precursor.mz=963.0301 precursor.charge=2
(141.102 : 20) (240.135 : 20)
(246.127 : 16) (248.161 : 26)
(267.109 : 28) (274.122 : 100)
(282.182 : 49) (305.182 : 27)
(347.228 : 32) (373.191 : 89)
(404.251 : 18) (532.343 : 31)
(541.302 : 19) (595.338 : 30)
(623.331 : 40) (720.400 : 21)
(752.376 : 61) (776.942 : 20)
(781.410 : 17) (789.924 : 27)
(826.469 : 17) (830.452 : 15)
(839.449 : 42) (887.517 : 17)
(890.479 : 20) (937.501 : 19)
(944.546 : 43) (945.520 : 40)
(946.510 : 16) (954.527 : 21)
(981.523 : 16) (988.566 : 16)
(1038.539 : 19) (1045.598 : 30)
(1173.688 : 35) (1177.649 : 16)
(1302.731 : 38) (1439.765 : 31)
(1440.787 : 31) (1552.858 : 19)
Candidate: LC(+57.02)VLHEKTPVSEK(+57.02)VTK (confidence 0.65) / LC(+57.02)VLHEKTPVSE(+57.02)KVTK (confidence 0.05) / other (confidence 0.30)
The fragments leave the site open.
Ion assignments under the best match:
(141.102 : 20)[unassigned] (240.135 : 20)[unassigned]
(246.127 : 16)[a2] (248.161 : 26)[y2]
(267.109 : 28)[int(HE)] (274.122 : 100)[b2]
(282.182 : 49)[unassigned] (305.182 : 27)[unassigned]
(347.228 : 32)[y3] (373.191 : 89)[b3]
(404.251 : 18)[unassigned] (532.343 : 31)[y4]
(541.302 : 19)[unassigned] (595.338 : 30)[a5]
(623.331 : 40)[b5] (720.400 : 21)[y12^2]
(752.376 : 61)[b6] (776.942 : 20)[y13^2]
(781.410 : 17)[b13-NH3^2] (789.924 : 27)[b13^2]
(826.469 : 17)[y14^2] (830.452 : 15)[y7-NH3]
(839.449 : 42)[b14^2] (887.517 : 17)[unassigned]
(890.479 : 20)[unassigned] (937.501 : 19)[unassigned]
(944.546 : 43)[y8] (945.520 : 40)[unassigned]
(946.510 : 16)[unassigned] (954.527 : 21)[precursor-NH3^2]
(981.523 : 16)[b8] (988.566 : 16)[unassigned]
(1038.539 : 19)[unassigned] (1045.598 : 30)[y9]
(1173.688 : 35)[y10] (1177.649 : 16)[b10]
(1302.731 : 38)[y11] (1439.765 : 31)[y12]
(1440.787 : 31)[unassigned] (1552.858 : 19)[y13]

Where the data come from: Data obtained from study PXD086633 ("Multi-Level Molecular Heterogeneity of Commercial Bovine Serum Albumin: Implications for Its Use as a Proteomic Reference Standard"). The sample originates from Bos taurus. Conditions of this sample: material: commercial serum albumin preparation; commercial source: VWR; extract: reduced, carbamidomethylated, trypsin digest. The protease here was trypsin. Measured on Q Exactive (HCD).